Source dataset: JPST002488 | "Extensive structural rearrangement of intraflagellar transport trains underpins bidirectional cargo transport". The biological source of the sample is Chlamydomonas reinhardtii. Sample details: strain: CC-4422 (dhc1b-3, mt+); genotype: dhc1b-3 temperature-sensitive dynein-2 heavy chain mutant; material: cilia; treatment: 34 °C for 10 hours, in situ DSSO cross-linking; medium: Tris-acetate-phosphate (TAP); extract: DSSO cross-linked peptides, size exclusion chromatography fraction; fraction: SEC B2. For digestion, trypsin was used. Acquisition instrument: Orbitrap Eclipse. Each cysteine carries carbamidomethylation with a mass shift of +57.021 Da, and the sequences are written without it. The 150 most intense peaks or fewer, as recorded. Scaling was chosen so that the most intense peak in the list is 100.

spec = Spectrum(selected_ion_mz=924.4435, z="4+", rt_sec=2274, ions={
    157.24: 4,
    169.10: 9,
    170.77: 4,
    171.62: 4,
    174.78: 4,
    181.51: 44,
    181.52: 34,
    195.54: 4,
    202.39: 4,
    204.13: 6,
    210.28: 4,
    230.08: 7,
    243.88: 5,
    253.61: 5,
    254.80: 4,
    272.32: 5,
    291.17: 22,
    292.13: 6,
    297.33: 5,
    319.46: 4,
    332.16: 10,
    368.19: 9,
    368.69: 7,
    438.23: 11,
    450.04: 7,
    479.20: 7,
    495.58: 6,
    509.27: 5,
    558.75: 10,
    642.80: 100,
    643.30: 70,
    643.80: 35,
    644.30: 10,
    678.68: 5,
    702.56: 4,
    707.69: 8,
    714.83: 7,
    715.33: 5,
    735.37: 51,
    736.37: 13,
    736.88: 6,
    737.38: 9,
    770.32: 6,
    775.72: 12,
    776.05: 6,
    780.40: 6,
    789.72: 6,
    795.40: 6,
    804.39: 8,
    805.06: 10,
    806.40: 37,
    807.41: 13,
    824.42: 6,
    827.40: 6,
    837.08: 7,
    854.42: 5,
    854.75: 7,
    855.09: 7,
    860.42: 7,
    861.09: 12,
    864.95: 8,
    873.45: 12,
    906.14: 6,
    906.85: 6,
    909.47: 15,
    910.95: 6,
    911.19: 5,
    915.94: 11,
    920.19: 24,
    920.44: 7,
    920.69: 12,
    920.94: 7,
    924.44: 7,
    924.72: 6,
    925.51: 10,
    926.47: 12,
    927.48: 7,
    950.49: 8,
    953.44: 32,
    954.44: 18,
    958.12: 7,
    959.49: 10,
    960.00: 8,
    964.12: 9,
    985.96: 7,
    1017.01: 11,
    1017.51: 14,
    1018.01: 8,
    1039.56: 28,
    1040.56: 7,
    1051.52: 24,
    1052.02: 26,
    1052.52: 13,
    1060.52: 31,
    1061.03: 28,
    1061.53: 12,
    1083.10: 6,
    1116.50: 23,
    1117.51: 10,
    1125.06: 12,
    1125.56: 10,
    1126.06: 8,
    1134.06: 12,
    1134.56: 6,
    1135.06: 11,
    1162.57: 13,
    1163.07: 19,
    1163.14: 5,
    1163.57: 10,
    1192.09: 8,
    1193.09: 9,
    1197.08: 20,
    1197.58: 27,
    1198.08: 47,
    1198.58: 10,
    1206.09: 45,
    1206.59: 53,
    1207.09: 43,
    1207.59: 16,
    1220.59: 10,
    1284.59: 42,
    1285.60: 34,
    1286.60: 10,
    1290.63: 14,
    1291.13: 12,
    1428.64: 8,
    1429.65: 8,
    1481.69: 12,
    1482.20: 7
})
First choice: VADFGLSHVLPQHASSVATDSFGSPAYM(+15.99)APEAFSGK - confident, 99%
PTMs: oxidation on M28; Formula: C165H244N42O53S; Theoretical neutral mass: 3693.7410 Da; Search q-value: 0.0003; Source protein: Protein kinase domain-containing protein (CHLRE_19g750647v5, A0A2K3CND9); Precursor neutral mass: 3693.745 Da
Identified fragments: int. PA at 169.10, y2 at 204.13, y3 at 291.17, int. SFG at 292.13, int. PAY at 332.16, y7++ at 368.19, y7++ iso1 at 368.69, y4 at 438.23, int. PAYM(+15.99) at 479.20, y5 at 509.27, y10++ at 558.75, y12++ at 642.80, y12++ iso1 at 643.30, y12++ iso2 at 643.80, y12++ iso3 at 644.30, y14++ at 714.83, y14++ iso1 at 715.33, y7 at 735.37, y7 iso1 at 736.37, b14++ at 736.88, b14++ iso1 at 737.38, b15++ at 780.40, b24+++ at 804.39, y8 at 806.40, y8 iso1 at 807.41, b8 at 827.40, b26+++ at 860.42, b17++ at 873.45, parent-NH3++++ at 920.19, parent-NH3++++ iso1 at 920.44, parent-NH3++++ iso2 at 920.69, parent-NH3++++ iso3 at 920.94, parent++++ at 924.44, b9 at 926.47, b9 iso1 at 927.48, b19-H2O++ at 950.49, y9 at 953.44, y9 iso1 at 954.44, b19++ at 959.49, b19++ iso1 at 960.00, b20++ at 1017.01, b20++ iso1 at 1017.51, b20++ iso2 at 1018.01, b10 at 1039.56, b10 iso1 at 1040.56, b21-H2O++ at 1051.52, b21-H2O++ iso1 at 1052.02, b21-H2O++ iso2 at 1052.52, b21++ at 1060.52, b21++ iso1 at 1061.03, b21++ iso2 at 1061.53, y10 at 1116.50, y10 iso1 at 1117.51, b22-H2O++ at 1125.06, b22-H2O++ iso1 at 1125.56, b22-H2O++ iso2 at 1126.06, b22++ at 1134.06, b22++ iso1 at 1134.56, b22++ iso2 at 1135.06, b23++ at 1162.57, b23++ iso1 at 1163.07, b23++ iso2 at 1163.57, b24-H2O++ at 1197.08, b24-H2O++ iso1 at 1197.58, b24-H2O++ iso2 at 1198.08, b24-H2O++ iso3 at 1198.58, b24++ at 1206.09, b24++ iso1 at 1206.59, b24++ iso2 at 1207.09, b24++ iso3 at 1207.59, y12-CH4SO at 1220.59, y12 at 1284.59, y12 iso1 at 1285.60, y12 iso2 at 1286.60, y14 at 1428.64, y14 iso1 at 1429.65